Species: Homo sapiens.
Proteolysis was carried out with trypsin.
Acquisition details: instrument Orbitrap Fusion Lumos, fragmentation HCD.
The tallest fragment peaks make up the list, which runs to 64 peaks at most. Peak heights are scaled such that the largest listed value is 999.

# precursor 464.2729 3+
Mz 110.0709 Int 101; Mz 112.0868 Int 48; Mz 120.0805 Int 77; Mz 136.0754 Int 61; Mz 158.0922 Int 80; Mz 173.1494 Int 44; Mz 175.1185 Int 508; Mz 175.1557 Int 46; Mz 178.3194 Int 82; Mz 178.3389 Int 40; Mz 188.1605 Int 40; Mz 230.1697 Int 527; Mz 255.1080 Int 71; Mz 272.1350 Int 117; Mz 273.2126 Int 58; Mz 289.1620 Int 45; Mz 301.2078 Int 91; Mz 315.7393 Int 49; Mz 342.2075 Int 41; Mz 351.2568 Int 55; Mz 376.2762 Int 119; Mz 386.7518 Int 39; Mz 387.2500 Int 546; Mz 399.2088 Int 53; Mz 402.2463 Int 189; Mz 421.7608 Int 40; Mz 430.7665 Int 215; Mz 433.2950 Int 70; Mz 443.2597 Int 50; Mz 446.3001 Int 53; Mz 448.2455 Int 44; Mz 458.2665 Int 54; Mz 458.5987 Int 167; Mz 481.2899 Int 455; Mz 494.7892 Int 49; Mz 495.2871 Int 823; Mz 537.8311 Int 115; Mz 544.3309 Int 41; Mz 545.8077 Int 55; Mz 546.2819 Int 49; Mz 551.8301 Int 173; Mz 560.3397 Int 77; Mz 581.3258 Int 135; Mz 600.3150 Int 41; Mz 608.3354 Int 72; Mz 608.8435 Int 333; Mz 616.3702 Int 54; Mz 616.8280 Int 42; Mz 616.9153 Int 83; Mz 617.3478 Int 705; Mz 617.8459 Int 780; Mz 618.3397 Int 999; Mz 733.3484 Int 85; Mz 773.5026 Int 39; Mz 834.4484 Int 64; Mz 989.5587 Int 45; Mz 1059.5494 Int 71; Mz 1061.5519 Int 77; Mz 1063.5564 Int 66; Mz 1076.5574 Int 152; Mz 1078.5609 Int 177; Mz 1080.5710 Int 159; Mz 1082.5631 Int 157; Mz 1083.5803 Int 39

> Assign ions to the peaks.
175.1185 y1 +R
289.1620 y2 +N
402.2463 y3 +I
733.3484 y6 +DSE
545.8077 y7²⁺ +K[TMT6plex]
301.2078 b1 +[TMT6plex]-A
387.2500 b3²⁺ +K[TMT6plex]D
430.7665 b4²⁺ +S
989.5587 b5 +E
495.2871 b5²⁺
551.8301 b6²⁺ +I
158.0922 y1-NH3
272.1350 y2-NH3
600.3150 y5-H2O
421.7608 b4-H2O²⁺
273.2126 a1
458.2665 prec-H2O³⁺
458.5987 prec-NH3³⁺
112.0868 imm. R-NH3
230.1697 whole tag

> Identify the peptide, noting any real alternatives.
[TMT6plex]-AK[TMT6plex]DSEINR
Chance of being right: 99%

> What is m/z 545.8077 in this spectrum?
Identity of m/z 545.8077: y7²⁺ - the last 7 residues (KDSEINR), charge 2+.

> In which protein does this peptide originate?
Cytospin-B (SPECC1, Q5M775), residues 179 to 186.

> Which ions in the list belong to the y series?
y1, y2, y3, y6 and y7.